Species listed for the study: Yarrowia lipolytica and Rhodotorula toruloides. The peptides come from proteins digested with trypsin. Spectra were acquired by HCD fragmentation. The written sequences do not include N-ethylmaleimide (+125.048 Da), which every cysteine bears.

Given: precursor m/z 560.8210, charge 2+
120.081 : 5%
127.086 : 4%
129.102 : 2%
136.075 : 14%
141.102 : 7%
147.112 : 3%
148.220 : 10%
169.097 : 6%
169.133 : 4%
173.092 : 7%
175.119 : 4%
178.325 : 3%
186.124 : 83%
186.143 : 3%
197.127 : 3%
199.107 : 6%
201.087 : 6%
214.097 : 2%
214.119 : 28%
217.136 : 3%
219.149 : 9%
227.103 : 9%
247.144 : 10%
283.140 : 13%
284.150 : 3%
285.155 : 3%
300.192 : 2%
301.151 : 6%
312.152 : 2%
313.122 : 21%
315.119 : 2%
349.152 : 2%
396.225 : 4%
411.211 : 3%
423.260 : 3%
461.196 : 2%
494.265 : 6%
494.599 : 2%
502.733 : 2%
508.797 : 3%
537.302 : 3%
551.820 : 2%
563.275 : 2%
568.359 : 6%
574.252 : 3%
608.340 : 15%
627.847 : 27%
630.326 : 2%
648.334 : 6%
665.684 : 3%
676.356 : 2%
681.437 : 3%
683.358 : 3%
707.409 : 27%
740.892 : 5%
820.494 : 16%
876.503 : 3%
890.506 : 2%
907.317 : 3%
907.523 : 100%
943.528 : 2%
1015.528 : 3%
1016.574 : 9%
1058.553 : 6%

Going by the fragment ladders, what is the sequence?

Precursor at m/z 560.8210 and 2+, hence neutral mass 1119.627 Da.

We read the y series from the C-terminus, starting from water plus a proton (19.018):
y1 147.112: +128.094 = K
y3 423.260: +276.148 = a gap that fits L/I + Y (order open)
y4 537.302: +114.042 = N
y5 608.340: +71.038 = A
y6 707.409: +99.069 = V
y7 820.494: +113.085 = L/I
y8 907.523: +87.029 = S
MH+ exceeds the last y ion by 213.11, corresponding to a gap that fits G + R, or N + V (order open)

b series, N-terminal residue first, counted from a proton (1.007):
b2 214.119: +213.112 = a gap that fits G + R, or N + V (order open)
b3 301.151: +87.032 = S

That gives [gap 213.112]SLVAN[gap 276.148]K; these steps do not settle the rest. Mass does not tell L from I, so L stands for either.

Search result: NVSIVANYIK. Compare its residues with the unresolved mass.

213.112: NV, 213.111 by calculation
276.148: YI, 276.147 by calculation
The whole peptide comes to 1119.629 Da, against 1119.627 measured.

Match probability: 0.99
Fragment annotation: 129.102 -> y_1-H2O; 136.075 -> immonium Y; 147.112 -> y_1; 186.124 -> a_2; 214.119 -> b_2; 283.140 -> b_3-H2O; 285.155 -> internal VAN; 300.192 -> internal VSI; 301.151 -> b_3; 349.152 -> internal ANY; 396.225 -> b_4-H2O; 423.260 -> y_3; 537.302 -> y_4; 551.820 -> parent-H2O++; 608.340 -> y_5; 707.409 -> y_6; 820.494 -> y_7; 890.506 -> y_8-NH3; 907.523 -> y_8